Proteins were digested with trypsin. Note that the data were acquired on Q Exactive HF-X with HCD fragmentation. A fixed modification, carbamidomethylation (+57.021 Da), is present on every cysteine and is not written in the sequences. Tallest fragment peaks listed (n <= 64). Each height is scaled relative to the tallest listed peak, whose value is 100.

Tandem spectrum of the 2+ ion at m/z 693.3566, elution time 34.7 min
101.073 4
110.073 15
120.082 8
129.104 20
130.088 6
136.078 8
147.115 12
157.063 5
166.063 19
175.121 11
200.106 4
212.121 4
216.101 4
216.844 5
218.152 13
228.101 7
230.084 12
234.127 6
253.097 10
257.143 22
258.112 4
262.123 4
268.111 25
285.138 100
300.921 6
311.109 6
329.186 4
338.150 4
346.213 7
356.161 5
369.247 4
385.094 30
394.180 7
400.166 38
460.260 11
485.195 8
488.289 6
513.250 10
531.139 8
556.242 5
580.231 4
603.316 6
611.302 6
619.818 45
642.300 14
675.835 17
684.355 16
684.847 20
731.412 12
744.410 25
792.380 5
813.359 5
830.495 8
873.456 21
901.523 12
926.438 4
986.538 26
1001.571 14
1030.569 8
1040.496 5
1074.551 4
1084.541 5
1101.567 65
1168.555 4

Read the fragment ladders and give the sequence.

The neutral mass of the precursor (m/z 693.3566, 2+) is 1384.699 Da.

In the y series, reading runs from the C-terminus and begins at water plus a proton (19.018):
y1 147.115: +128.097 = K
y2 218.152: +71.037 = A
y3 346.213: +128.061 = Q
y4 460.260: +114.047 = N
y 744.410: +284.150 = a gap that could be Q + R
y 873.456: +129.046 = E
y 986.538: +113.082 = L/I
y 1101.567: +115.029 = D
Delta mass, final y ion to intact peptide (MH+): 284.14 = a gap that could be F + H

For the b series, read from the N-terminus and start from a proton (1.007):
b2 285.138: +284.131 = a gap that could be F + H
b3 400.166: +115.028 = D
b4 513.250: +113.084 = L/I
b5 642.300: +129.050 = E
b7 813.359: +171.059 = a gap that could be G + N
b8 926.438: +113.079 = L/I
b9 1040.496: +114.058 = N
b10 1168.555: +128.059 = Q
From the final b ion to the full peptide (MH+, water subtracted): 199.14 = a gap that could be A + K

Result: (284.131 Da)DLE(171.059 Da)LNQAK, incomplete where a mass is shown. Leu and Ile weigh the same, so both are written L.

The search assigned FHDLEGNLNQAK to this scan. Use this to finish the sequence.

FH accounts for the 284.131 gap (calc. 284.127).
GN accounts for the 171.059 gap (calc. 171.064).
Total: 1384.674 Da calculated, 1384.699 Da from the precursor.

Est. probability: 99%
Annotated peaks:
ion	m/z
Q immonium	101.073
H immonium	110.073
F immonium	120.082
y1-18	129.104
y1-17	130.088
y1	147.115
internal QA	200.106
y2	218.152
internal HD	253.097
a2	257.143
b2	285.138
y3-17	329.186
y3	346.213
b3	400.166
y4	460.260
b4	513.250
y11-17^2+	611.302
y11^2+	619.818
b5	642.300
p-18^2+	684.355
p-17^2+	684.847
y7	744.410
b7	813.359
y8	873.456
b8	926.438
y9	986.538
b9	1040.496
y10-17	1084.541
y10	1101.567
b10	1168.555